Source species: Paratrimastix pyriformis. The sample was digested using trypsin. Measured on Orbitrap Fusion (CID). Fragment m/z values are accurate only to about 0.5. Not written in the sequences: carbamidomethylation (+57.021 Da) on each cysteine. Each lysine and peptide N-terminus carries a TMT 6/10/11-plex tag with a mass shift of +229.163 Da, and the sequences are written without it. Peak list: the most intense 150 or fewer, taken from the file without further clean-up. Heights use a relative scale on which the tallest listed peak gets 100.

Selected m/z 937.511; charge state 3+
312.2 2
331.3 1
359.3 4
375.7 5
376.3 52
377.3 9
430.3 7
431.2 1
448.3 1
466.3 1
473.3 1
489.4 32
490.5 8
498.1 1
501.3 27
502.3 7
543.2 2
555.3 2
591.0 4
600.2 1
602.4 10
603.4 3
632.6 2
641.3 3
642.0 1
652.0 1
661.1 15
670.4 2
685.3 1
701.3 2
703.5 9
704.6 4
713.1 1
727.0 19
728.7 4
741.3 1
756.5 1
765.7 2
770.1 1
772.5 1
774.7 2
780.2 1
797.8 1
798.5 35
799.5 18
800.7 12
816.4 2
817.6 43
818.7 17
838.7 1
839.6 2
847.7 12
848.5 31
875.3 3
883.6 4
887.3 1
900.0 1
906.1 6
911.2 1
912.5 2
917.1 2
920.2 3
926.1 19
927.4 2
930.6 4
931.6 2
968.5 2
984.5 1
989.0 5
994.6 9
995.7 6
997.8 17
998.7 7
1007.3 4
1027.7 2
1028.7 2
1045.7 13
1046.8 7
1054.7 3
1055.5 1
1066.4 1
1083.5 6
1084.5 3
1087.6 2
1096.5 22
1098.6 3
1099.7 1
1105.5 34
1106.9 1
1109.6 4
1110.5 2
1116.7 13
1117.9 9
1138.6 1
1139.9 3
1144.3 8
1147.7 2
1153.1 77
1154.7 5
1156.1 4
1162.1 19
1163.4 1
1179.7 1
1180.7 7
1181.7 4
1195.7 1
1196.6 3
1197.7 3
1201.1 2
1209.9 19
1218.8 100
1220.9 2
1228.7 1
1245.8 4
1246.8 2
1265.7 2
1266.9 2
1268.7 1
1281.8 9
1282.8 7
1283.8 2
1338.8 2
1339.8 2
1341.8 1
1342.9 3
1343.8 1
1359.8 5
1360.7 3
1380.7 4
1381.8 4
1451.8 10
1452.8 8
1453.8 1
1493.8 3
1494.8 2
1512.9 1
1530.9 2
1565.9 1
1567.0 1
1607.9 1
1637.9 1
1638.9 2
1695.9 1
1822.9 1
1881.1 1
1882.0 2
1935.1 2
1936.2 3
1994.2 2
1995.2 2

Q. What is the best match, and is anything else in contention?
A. EAAPEAPVDATGLNEADINTLIK (confidence 0.99)

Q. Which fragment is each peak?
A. 376.3 y1, 377.3 y1 13C, 430.3 b2, 431.2 b2 13C, 489.4 y2, 490.5 y2 13C, 501.3 b3, 502.3 b3 13C, 602.4 y3, 603.4 y3 13C, 632.6 b11-H2O 2+, 641.3 b11 2+, 661.1 b12-H2O 2+, 703.5 y4, 704.6 y4 13C, 798.5 b6, 799.5 b6 13C, 817.6 y5, 818.7 y5 13C, 883.6 b16 2+, 930.6 y6, 931.6 y6 13C, 994.6 b8, 995.7 b8 13C, 997.8 b18 2+, 1007.3 y17 2+, 1028.7 y7-NH3, 1045.7 y7, 1046.8 y7 13C, 1054.7 b19 2+, 1096.5 b20-H2O 2+ or b20-NH3 2+, 1105.5 b20 2+, 1109.6 b9, 1110.5 b9 13C, 1116.7 y8, 1117.9 y8 13C, 1180.7 b10, 1181.7 b10 13C, 1245.8 y9, 1246.8 y9 13C, 1281.8 b11, 1282.8 b11 13C, 1338.8 b12, 1339.8 b12 13C, 1342.9 y10-NH3, 1343.8 y10-NH3 13C, 1359.8 y10, 1360.7 y10 13C, 1451.8 b13, 1452.8 b13 13C, 1565.9 b14, 1567.0 b14 13C

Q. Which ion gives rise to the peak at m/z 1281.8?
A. You are looking at b11 at m/z 1281.8, which corresponds to the first 11 residues (EAAPEAPVDAT), charge 1+.

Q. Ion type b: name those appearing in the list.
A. b2, b3, b6, b8, b9, b10, b11, b12, b13, b14, b16, b18, b19 and b20.